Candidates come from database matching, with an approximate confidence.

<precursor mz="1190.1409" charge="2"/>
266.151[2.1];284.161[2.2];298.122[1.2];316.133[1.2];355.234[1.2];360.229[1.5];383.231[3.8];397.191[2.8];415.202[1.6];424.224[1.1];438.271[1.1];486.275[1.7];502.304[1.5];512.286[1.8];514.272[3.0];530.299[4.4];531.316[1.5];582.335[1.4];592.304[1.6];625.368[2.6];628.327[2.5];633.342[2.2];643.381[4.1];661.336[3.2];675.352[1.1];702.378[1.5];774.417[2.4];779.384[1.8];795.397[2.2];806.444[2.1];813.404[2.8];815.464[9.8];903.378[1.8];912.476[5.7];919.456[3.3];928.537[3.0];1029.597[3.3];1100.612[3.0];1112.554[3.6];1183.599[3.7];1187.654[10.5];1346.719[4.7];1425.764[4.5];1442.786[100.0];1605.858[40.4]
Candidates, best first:
1) MPSVVFLYPSASATLGQVAEAIK - firm, 99%
Modified residues: none | Molecular formula: C109H175N25O32S | Calculated mass: 2378.2556 Da | Precursor error: +4.9 ppm | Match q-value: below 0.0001
Marked peaks: int. PSV-H2O at 266.151 | int. PSV at 284.161 | b3-H2O at 298.122 | b3 at 316.133 | int. VFL at 360.229 | int. PSVV at 383.231 | b4-H2O at 397.191 | b4 at 415.202 | int. FLY at 424.224 | a5 at 486.275 | b5 at 514.272 | int. PSVVF at 530.299 | y5 at 531.316 | a6 at 633.342 | int. PSVVFL at 643.381 | b6 at 661.336 | b7 at 774.417 | y8 at 815.464 | y9 at 928.537 | y10 at 1029.597 | y11 at 1100.612 | y12 at 1187.654 | y15-NH3 at 1425.764 | y15 at 1442.786 | y16 at 1605.858

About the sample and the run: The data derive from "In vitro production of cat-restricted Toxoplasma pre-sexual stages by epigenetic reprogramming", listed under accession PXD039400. The study covers Homo sapiens and Toxoplasma gondii RH. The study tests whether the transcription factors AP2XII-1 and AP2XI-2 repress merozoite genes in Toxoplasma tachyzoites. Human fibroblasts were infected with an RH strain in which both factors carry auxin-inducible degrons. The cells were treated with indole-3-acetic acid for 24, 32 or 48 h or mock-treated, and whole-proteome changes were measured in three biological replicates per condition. Experimental condition: strain: RH AP2XII-1 mAID / AP2XI-2 mAID; material: infected human foreskin fibroblast cells; genotype: AP2XII-1 and AP2XI-2 conditional double knockdown (auxin-inducible degron); treatment: indole-3-acetic acid (AP2 depletion); time: 48 h; medium: DMEM with 10% fetal bovine serum. The proteins had been digested by trypsin. The mass spectrometer was Q Exactive HF.